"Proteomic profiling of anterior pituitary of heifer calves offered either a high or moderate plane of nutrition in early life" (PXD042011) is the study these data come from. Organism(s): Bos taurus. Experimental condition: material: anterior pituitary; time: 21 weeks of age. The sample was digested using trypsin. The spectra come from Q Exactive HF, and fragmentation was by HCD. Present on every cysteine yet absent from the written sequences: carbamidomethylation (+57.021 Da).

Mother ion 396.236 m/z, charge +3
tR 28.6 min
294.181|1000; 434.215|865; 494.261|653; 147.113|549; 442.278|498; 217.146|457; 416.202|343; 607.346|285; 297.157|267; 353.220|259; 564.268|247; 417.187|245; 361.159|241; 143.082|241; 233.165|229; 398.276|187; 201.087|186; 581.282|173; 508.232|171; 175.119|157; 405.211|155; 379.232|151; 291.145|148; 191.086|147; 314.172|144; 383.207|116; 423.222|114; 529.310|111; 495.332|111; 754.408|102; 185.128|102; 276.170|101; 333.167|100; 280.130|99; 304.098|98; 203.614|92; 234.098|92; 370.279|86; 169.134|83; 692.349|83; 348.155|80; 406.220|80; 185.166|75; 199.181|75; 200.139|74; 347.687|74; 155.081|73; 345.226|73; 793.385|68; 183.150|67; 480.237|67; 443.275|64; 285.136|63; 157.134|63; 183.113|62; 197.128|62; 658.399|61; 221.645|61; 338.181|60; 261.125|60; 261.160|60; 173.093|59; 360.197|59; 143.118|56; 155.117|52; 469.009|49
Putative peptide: KVAVPYSPAVR
Match probability: 0.90
PTMs: none; Calculated monoisotopic mass: 1185.6870 Da; Bond coverage: 6 of 10; Species: Bos taurus; Precursor neutral mass: 1185.686 Da; Order not fixed by the main ion series: K1-V4, A9-V10
Fragment assignments:
mz,ion
175.12,y1
345.23,y3
442.28,y4
221.65,y4^2
529.31,y5
398.28,b4
495.33,b5
658.40,b6
338.18,y6-17^2